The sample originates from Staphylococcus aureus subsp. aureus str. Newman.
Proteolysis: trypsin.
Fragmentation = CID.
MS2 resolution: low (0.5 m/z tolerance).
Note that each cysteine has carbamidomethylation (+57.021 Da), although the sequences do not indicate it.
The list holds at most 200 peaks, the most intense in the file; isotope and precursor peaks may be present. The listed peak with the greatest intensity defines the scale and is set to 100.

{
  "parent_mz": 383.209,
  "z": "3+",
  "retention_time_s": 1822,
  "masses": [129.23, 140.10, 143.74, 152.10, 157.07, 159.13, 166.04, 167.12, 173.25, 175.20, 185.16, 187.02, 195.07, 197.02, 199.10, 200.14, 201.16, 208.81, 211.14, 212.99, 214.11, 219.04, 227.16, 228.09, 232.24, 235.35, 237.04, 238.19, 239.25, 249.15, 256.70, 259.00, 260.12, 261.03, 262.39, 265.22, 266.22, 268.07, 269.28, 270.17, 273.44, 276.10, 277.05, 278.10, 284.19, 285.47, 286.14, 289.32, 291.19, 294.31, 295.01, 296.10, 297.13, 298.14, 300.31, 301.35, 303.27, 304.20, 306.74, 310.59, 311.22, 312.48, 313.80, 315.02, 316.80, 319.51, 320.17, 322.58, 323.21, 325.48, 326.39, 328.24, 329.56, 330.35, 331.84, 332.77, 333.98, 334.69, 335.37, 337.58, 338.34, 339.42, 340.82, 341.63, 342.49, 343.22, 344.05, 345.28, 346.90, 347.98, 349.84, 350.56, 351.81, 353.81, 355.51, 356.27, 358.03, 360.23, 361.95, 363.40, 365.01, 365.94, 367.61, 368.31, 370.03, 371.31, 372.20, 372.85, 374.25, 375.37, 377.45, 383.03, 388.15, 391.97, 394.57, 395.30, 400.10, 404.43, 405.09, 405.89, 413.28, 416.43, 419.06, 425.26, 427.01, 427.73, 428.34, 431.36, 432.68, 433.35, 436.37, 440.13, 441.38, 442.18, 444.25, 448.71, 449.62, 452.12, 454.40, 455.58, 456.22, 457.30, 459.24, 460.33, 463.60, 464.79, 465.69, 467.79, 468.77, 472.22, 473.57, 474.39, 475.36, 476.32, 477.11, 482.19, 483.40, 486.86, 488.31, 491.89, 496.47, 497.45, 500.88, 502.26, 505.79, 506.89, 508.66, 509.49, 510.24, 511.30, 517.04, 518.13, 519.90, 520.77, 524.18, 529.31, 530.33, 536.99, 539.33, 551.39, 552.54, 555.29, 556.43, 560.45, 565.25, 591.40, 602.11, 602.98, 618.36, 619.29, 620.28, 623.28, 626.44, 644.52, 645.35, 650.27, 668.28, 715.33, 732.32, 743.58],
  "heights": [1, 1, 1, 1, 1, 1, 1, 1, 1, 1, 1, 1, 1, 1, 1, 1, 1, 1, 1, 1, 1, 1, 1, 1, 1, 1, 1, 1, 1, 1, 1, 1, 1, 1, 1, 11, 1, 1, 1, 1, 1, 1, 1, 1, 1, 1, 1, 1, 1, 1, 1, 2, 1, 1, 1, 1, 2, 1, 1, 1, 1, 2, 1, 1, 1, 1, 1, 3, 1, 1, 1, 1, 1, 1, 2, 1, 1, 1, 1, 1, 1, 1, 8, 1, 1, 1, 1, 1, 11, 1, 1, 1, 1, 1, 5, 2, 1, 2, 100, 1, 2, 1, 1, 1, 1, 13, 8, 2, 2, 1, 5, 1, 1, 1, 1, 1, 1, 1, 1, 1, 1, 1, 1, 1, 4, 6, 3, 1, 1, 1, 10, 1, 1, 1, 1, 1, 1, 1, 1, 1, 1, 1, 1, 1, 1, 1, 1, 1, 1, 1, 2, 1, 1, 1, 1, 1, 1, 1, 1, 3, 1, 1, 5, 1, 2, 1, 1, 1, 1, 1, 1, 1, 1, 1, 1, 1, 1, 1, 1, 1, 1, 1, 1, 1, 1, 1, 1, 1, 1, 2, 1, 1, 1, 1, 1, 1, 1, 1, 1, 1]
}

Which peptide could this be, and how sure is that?
M[Oxidation]EQVDLIKR, 0.99

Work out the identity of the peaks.
y4(2+) at 265.22, y5(2+) at 322.58, prec-H2O(3+) at 377.45, y7(2+) at 436.37, y8-H2O(2+) at 491.89, y8(2+) at 500.88

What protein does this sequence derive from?
HTH-type transcriptional regulator MgrA (mgrA, P0C1S0), residues 76 to 84.